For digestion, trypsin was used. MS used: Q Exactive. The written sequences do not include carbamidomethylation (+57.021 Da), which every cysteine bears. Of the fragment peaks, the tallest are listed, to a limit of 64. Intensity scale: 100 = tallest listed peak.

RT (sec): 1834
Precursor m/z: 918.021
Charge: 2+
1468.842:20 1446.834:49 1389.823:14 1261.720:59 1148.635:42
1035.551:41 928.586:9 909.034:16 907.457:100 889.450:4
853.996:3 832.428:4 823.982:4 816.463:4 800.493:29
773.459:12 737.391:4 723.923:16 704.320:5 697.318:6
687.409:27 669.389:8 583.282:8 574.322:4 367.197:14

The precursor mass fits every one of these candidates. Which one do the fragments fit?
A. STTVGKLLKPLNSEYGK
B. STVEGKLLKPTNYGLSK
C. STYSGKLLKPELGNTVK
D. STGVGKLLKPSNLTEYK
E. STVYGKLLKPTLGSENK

A

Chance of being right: 0.99
Peak annotations: 907.457 -> y8, 1261.720 -> y11, 1446.834 -> y13, 1148.635 -> y10, 1035.551 -> y9, 800.493 -> b8, 687.409 -> b7, 1468.842 -> b14, 723.923 -> y13++, 1389.823 -> y12, 367.197 -> y3, 773.459 -> y14++, 928.586 -> b9, 669.389 -> b7-H2O, 697.318 -> y6, 889.450 -> y8-H2O, 574.322 -> b6, 823.982 -> y15++, 816.463 -> b15++